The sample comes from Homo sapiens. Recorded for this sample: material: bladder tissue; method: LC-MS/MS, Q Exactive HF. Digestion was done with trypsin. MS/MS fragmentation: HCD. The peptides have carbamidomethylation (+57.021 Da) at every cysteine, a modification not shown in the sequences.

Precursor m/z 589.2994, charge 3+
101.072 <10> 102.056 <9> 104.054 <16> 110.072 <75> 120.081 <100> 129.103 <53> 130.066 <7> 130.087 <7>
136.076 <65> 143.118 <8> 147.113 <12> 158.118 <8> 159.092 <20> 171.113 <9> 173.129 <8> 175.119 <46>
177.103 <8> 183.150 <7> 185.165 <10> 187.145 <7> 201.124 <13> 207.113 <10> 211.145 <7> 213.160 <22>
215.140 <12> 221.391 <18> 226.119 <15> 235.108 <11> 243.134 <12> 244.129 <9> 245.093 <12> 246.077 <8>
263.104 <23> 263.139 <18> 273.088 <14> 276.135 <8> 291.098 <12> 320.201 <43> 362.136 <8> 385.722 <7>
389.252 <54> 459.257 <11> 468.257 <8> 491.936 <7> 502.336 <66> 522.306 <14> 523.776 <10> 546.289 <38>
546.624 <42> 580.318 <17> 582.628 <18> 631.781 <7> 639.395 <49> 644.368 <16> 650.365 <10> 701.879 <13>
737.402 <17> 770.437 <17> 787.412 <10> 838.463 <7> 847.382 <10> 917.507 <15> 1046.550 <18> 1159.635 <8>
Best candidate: Q[Deamidated]YADKLEFMHILTR
Confidence: 85%
Molecular formula: C80H124N20O23S | Theoretical neutral mass: 1764.8869 Da | Share of listed intensity explained: 66% | Cleavages seen: 12 of 13 | Neutral mass: 1764.876 Da
Peaks accounted for: 102.056 [a1], 104.054 [immonium M], 110.072 [immonium H], 120.081 [immonium F], 136.076 [immonium Y], 175.119 [y1], 187.145 [LT-CO internal], 207.113 [YA-CO internal], 215.140 [LT internal], 235.108 [YA internal], 243.134 [LE internal], 244.129 [DK internal], 320.201 [y5(2+)], 385.722 [y6(2+)], 389.252 [y3], 459.257 [y7(2+)], 468.257 [y11(3+)], 491.936 [y12(3+)], 502.336 [y4], 523.776 [y8(2+)], 546.289 [y13(3+)], 546.624 [y13(3+) isotope], 580.318 [y9(2+)], 639.395 [y5], 644.368 [y10(2+)], 701.879 [y11(2+)], 737.402 [y12(2+)], 770.437 [y6], 917.507 [y7], 1046.550 [y8], 1159.635 [y9]